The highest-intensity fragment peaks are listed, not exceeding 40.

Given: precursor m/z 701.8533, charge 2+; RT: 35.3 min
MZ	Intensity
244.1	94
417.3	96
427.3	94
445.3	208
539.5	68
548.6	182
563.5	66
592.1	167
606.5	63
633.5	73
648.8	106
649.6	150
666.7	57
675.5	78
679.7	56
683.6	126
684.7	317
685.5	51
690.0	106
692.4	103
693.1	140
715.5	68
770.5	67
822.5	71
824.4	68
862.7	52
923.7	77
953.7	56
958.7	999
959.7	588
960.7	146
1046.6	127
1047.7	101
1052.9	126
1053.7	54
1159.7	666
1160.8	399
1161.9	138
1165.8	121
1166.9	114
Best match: GYSHPVEFEIPK
Probability correct: 0.99
Not ruled out: none found
PTMs: none
Theoretical neutral mass: 1401.6929 Da
Mass error: -0.6 ppm
Matched intensity: 65%
Backbone bonds with an ion: 6 of 11
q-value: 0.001
Measured neutral mass: 1401.692 Da
Cleavage: one end was not made by the enzyme
Order not fixed by the main ion series: G1-Y2, P5-E7, F8-E9, P11-K12
Fragment ions: 244.1 y2 | 633.5 y5 | 958.7 y8 | 548.6 y9++ | 592.1 y10++ | 445.3 b4 | 770.5 b7 | 1046.6 b9 | 1159.7 b10 | 539.5 y9-H2O++ | 1165.8 y10-NH3 | 427.3 b4-H2O | 417.3 a4 | 693.1 precursor-H2O++ | 959.7 y8 isotope | 1047.7 b9 isotope | 1160.8 b10 isotope

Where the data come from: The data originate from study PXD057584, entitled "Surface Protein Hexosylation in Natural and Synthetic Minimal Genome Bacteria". Species listed for the study: Mycoplasmoides genitalium G37 and Mycoplasma mycoides subsp. capri str. GM12. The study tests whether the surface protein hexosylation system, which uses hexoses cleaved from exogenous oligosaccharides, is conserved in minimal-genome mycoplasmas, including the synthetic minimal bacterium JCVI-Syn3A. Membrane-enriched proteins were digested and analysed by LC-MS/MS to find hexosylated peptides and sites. Sample details: strain: JCVI-Syn3A; material: membrane-enriched cell fraction; genotype: synthetic minimal genome; medium: SP4 medium with 3 mg/mL maltose; time: stationary phase; extract: trypsin/Lys-C digest, C18 cleanup. The digestion used trypsin. Acquired on LTQ Orbitrap Velos Pro. MS2 resolution: low (0.5 m/z tolerance).